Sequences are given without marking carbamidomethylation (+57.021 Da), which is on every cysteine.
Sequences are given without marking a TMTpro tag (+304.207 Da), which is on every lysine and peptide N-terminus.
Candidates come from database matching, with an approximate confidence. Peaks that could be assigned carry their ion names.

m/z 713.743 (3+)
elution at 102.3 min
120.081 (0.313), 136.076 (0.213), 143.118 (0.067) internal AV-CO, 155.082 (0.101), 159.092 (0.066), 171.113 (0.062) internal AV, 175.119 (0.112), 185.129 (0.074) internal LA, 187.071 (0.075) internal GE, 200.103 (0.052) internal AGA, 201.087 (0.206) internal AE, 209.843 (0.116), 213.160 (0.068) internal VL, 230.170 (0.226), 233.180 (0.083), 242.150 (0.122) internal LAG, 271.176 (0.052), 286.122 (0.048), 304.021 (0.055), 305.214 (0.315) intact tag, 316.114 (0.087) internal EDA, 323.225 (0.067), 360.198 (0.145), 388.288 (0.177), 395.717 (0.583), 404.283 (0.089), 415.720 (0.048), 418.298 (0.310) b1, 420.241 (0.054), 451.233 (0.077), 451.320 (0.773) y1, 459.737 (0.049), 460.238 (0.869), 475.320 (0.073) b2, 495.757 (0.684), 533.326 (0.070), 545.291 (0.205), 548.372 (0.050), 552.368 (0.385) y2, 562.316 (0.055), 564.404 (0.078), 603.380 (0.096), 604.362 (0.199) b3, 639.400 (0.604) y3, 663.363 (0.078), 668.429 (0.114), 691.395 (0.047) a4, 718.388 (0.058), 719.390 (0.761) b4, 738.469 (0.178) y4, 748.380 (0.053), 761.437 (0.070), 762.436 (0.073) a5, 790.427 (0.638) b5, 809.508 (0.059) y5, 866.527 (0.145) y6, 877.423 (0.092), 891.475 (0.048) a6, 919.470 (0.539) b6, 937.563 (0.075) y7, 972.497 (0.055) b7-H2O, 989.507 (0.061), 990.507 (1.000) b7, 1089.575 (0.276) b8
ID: LGEDAEAVLAGAVSTK (prob. 99%)
Molecular formula: C81[13C]14H161N19[15N]4O31; Explained intensity: 58%; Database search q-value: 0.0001; Protein: Mitochondrial coenzyme A transporter SLC25A42 (Slc25a42, P0C546); Protein's organism: Rattus norvegicus; Precursor neutral mass: 2138.207 Da; Residues whose order the peaks leave open: none

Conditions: Source species: Rattus norvegicus. Recorded for this sample: strain: Wistar (RjHan:WI), male; material: liver; fraction: 2. Peptides were produced with trypsin as the protease. For these measurements the instrument was Q Exactive HF and fragmentation was done by HCD.